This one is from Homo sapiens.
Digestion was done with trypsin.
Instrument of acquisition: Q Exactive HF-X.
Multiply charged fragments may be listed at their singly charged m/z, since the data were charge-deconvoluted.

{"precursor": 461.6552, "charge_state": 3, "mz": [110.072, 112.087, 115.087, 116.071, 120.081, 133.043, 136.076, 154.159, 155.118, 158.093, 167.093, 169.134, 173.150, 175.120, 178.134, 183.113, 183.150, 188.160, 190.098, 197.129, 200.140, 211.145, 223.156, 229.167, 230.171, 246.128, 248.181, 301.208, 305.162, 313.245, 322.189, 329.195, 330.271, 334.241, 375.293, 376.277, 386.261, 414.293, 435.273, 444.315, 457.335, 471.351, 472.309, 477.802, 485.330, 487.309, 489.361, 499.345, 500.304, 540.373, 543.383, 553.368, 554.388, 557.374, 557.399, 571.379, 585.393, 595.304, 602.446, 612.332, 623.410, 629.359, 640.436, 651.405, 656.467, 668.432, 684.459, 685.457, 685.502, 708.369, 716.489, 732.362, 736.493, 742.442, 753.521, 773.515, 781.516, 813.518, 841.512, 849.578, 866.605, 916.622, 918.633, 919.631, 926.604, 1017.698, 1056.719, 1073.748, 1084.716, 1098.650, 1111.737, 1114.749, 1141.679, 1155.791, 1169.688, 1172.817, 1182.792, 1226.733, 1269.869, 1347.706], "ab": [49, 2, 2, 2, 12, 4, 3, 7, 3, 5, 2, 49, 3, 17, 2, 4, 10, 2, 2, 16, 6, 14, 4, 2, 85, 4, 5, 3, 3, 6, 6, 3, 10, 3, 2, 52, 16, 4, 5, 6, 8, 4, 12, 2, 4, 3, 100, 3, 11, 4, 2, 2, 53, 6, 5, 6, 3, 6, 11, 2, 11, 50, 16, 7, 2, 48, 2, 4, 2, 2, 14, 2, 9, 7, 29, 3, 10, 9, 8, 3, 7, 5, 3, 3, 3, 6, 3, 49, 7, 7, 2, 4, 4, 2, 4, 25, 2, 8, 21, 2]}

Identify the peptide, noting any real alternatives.
IPVK[TMT6plex]NILK[TMT6plex], probability 0.99

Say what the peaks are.
mz,ion
183.150,a2
211.145,b2
230.171,whole tag
334.241,b4 2+
376.277,y1
471.351,y2-H2O
489.361,y2
554.388,int. PVK[TMT6plex]
571.379,int. VK[TMT6plex]N
585.393,int. K[TMT6plex]NI
602.446,y3
668.432,int. PVK[TMT6plex]N
684.459,int. VK[TMT6plex]NI
716.489,y4
753.521,a5
781.516,b5
1056.719,y5-NH3
1073.748,y5
1155.791,y6-NH3
1172.817,y6
1269.869,y7

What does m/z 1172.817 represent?
m/z 1172.817 is assigned as y6, that is, the last 6 residues (VKNILK), charge 1+.

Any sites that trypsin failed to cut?
Cleavage was missed after K4, for a total of 1.

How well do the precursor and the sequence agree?
That is an error of +0.8 ppm, since the calculated m/z is 461.6548.